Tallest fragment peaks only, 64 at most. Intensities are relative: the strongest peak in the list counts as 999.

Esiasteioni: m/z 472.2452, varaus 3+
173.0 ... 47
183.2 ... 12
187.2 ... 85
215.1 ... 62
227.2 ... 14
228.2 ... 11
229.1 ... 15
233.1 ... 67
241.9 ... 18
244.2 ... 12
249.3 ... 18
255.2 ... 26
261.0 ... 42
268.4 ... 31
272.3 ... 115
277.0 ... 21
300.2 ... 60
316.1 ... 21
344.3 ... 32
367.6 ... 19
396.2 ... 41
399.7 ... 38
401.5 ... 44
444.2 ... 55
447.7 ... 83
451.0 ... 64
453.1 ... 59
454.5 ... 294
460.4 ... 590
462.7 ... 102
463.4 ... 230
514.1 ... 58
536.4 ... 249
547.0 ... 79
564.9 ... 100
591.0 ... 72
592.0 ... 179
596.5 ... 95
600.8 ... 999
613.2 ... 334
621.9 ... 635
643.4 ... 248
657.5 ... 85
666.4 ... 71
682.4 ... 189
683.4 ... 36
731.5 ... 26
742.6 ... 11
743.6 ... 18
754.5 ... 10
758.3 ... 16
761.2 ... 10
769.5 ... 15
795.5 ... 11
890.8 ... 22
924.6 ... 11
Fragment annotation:
mz,ion
621.9,y10²⁺
564.9,y9²⁺
596.5,y5
173.0,b2
268.4,y2
Interpretation: GDNTHFFNTILK[Label:13C(6)15N(2)] (confident, 99%)
Modified residues: a heavy SILAC label on K12
Elemental formula: C58[13C]6H95N15[15N]2O19
Error: +0.4 ppm
Matched intensity: 15%
From protein: Uncharacterized protein (NWMN_2036, A0A0H3K9T3)
Location: 333-344
Species: Staphylococcus aureus
Order not shown by the fragments: G1-D2, T4-F7, N8-I10, L11-K12

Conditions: The sample derives from Staphylococcus aureus subsp. aureus str. Newman. Experimental condition: strain: Newman; material: cells; medium: chemically defined medium without methionine; treatment: methionine addition after methionine deprivation; dose: 10 mM methionine. Proteins were subjected to digestion with trypsin. Fragments were measured at unit resolution, so match them within 0.5 m/z.